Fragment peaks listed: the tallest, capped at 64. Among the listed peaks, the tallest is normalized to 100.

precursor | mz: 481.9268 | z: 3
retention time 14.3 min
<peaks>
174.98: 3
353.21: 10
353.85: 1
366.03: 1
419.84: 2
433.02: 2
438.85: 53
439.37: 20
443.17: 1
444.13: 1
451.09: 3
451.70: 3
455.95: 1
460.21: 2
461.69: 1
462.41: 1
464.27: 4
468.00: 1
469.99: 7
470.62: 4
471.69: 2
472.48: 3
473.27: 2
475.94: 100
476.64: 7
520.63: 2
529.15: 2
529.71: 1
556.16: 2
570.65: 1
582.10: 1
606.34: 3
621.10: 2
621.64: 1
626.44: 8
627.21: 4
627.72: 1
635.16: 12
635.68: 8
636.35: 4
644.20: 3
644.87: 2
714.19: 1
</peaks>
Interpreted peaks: y(1) +R at 174.98; y(5) at 644.20; y(8)^2+ +GLS at 451.09; y(9)^3+ +R at 353.21; y(12)^3+ +GAE at 438.85; b(12)^2+ at 635.16; b(12)-H2O^2+ or y(5)-H2O at 626.44; precursor-H2O^3+ at 475.94
Ranking:
* EGAERGLSAIRER - 99%
Modifications: none
Monoisotopic mass: 1442.7590 Da
Precursor error: -0.3 ppm
Protein match: Apolipoprotein E (APOE, P02649)
Residues: 186-198
Residues the ladder does not order: G2-E4, G6-S8, A9-E12

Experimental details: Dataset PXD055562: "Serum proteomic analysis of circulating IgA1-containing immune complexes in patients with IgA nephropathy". Sample organism: Homo sapiens. Peptides were generated by digestion with trypsin. Acquired on LTQ Orbitrap Velos. The fragment scans are low resolution (about ±0.5 m/z).